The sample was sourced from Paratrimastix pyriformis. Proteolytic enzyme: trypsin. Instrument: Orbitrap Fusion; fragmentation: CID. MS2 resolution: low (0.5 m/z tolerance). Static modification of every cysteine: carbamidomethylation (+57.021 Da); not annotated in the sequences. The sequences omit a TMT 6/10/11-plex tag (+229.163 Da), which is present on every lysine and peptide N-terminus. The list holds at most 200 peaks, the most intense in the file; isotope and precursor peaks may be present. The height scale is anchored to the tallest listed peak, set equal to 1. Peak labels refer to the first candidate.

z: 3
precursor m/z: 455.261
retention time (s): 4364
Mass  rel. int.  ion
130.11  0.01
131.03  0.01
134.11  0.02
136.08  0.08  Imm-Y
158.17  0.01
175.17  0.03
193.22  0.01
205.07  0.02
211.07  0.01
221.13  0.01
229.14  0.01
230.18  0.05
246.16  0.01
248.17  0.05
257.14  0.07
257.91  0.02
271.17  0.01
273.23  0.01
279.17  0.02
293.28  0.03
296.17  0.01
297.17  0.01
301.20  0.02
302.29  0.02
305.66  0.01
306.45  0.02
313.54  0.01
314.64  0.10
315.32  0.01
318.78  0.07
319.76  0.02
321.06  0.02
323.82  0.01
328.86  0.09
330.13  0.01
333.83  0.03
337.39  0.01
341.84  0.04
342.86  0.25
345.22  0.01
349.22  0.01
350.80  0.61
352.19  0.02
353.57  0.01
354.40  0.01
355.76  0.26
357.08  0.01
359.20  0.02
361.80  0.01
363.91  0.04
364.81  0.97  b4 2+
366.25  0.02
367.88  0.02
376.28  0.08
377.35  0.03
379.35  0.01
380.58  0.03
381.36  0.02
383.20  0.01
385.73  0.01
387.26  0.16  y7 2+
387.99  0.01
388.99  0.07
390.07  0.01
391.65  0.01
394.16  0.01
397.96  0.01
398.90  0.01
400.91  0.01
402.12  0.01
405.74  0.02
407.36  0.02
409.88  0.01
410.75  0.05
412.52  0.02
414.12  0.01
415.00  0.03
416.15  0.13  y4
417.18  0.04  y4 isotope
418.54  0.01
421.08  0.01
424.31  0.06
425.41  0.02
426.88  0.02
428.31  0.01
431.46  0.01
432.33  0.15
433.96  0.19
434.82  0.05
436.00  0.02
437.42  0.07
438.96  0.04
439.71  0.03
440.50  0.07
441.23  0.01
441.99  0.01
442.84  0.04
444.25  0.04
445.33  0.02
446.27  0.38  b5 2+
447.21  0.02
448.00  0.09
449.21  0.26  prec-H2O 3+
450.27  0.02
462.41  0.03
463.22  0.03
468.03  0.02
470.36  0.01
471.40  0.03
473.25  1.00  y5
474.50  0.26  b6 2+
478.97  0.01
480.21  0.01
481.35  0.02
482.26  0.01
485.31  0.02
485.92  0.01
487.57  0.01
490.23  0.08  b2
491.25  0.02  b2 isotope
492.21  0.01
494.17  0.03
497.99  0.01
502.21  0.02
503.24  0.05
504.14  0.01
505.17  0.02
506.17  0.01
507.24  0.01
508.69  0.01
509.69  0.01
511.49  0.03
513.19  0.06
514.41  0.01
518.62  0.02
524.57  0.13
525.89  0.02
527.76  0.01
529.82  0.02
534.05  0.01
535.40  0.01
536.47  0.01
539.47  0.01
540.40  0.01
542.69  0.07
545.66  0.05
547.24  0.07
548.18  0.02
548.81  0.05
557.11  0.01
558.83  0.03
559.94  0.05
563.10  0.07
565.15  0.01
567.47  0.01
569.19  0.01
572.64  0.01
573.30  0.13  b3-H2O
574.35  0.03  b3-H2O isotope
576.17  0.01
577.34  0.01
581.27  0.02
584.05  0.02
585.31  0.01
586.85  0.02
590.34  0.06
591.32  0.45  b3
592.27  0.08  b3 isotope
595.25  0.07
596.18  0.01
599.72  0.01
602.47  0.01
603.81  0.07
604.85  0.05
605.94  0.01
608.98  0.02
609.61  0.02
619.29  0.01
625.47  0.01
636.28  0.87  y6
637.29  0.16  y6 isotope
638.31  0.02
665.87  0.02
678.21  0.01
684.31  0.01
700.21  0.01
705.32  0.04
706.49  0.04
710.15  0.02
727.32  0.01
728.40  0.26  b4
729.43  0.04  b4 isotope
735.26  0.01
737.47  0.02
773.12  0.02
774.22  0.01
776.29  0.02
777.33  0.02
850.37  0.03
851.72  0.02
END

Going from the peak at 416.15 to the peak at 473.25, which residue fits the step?
Between the peaks lies a gap of 57.10, matching glycine (G), for which the residue mass is 57.02.

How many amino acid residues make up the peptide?
10 residues long.

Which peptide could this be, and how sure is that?
LFTHYGGIAR
Estimated probability: 99%

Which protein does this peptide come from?
Uncharacterized protein (PAPYR_7754, A0ABQ8UJF6), residues 354 to 363.

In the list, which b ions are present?
b2, b3, b4, b5 and b6.